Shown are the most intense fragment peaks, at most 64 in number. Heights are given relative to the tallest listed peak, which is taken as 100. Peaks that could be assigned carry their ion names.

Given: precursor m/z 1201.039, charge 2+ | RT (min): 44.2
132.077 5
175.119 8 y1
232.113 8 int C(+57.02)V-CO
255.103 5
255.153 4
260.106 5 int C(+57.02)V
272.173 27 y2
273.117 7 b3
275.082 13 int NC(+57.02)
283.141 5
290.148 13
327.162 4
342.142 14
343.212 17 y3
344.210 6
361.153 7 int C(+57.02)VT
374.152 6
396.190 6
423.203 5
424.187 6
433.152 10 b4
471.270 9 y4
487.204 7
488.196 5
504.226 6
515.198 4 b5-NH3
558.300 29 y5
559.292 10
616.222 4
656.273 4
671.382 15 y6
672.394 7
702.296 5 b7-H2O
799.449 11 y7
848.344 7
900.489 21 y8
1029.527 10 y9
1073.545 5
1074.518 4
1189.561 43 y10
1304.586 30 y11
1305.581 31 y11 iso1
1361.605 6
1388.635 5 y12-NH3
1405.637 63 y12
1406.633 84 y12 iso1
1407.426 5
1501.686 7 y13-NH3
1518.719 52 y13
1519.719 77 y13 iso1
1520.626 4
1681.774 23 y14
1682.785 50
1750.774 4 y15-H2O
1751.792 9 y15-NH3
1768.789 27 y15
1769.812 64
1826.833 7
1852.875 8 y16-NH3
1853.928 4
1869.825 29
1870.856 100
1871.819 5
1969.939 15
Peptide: GTNC(+57.02)VTSYLTDC(+57.02)ETQLSQAPR, 0.99
Modifications: carbamidomethylation on C4 and carbamidomethylation on C12
Elemental formula: C97H157N29O38S2
Backbone bonds with an ion: 17 of 20
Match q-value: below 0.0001
Protein's organism: Mus musculus
Precursor neutral mass: 2400.063 Da
Stretches of unproven order: G1-N3, V5-T6

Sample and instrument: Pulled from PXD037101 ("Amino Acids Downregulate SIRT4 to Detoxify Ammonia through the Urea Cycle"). Origin (species): Mus musculus. Conditions of this sample: material: liver; extract: carbamyl-lysine peptide immunoenrichment. The proteins were cleaved with trypsin. Instrument: Orbitrap Fusion Lumos, HCD.